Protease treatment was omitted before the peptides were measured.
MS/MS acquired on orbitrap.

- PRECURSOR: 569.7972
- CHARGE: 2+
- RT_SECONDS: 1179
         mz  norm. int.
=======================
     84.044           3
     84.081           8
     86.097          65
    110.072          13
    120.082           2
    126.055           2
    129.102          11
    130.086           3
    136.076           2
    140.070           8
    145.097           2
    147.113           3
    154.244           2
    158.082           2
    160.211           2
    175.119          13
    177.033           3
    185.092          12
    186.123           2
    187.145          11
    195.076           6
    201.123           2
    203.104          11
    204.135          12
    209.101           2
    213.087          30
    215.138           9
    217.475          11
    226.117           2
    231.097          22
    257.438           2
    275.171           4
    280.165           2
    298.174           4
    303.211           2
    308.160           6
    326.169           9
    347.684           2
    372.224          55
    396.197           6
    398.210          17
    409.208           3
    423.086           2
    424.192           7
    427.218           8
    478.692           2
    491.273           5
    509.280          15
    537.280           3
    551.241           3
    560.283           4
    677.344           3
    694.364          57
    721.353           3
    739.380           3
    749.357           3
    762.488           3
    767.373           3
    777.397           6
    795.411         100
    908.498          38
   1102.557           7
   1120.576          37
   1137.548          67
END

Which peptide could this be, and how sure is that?
- ETITGQHPAGK | 0.99

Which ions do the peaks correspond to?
{"84.04": "Imm-E-18", "84.08": "Imm-K-17", "86.10": "Imm-L/I", "110.07": "Imm-H", "129.10": "y1-18", "130.09": "y1-17", "147.11": "y1", "186.12": "y2-18", "187.15": "internal-TI-28", "203.10": "a2", "204.14": "y2", "213.09": "b2-18", "215.14": "internal-TI", "226.12": "internal-PAG", "231.10": "b2", "275.17": "y3", "326.17": "b3-18", "347.68": "y7^2", "372.22": "y4", "398.21": "y8^2", "424.19": "internal-TGQH", "427.22": "b4-18", "509.28": "y5", "694.36": "y7", "749.36": "b7-18", "767.37": "b7", "777.40": "y8-18", "795.41": "y8", "908.50": "y9"}

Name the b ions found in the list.
b2 and b7.

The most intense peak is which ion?
The ion at m/z 795.411 is y8, corresponding to the last 8 residues (TGQHPAGK), charge 1+.

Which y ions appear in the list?
y1, y2, y3, y4, y5, y7, y8 and y9.